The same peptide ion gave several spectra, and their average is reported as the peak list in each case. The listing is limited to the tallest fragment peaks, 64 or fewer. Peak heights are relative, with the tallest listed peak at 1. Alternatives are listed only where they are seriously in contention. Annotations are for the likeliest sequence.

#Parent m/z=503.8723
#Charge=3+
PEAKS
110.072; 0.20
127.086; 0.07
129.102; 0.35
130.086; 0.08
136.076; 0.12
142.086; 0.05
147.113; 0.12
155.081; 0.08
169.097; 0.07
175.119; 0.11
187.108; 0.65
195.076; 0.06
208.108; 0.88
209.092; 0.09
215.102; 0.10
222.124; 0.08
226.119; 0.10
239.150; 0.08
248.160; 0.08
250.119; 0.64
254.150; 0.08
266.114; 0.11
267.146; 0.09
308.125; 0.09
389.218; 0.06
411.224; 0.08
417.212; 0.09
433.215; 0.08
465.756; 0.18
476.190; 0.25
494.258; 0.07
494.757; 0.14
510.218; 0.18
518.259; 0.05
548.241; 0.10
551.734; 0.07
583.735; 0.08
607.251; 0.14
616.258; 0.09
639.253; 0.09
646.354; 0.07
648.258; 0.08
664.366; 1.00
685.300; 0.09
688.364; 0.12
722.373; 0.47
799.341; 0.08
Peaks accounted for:
175.12 y1+
433.22 y4+
548.24 y5+
685.30 y6+
799.34 y7+
510.22 y9++
583.74 y10++
648.26 y11++
215.10 b2+
208.11 y4-H2O++
266.11 y5-NH3++
551.73 y10-CH4SO++
616.26 y11-CH4SO++
639.25 y11-H2O++
187.11 a2+
110.07 imm. H
136.08 imm. Y
First choice: DVEM[Oxidation]GYNHDSNGR (almost certain)
Modifications: oxidation on M4
Intensity explained: 39%
From protein: Phospholipase A1 (pldA, P0A921)
Position in protein: 155-167
Organism: Escherichia coli

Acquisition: Taxonomy: Escherichia coli. Spectra were acquired by HCD fragmentation.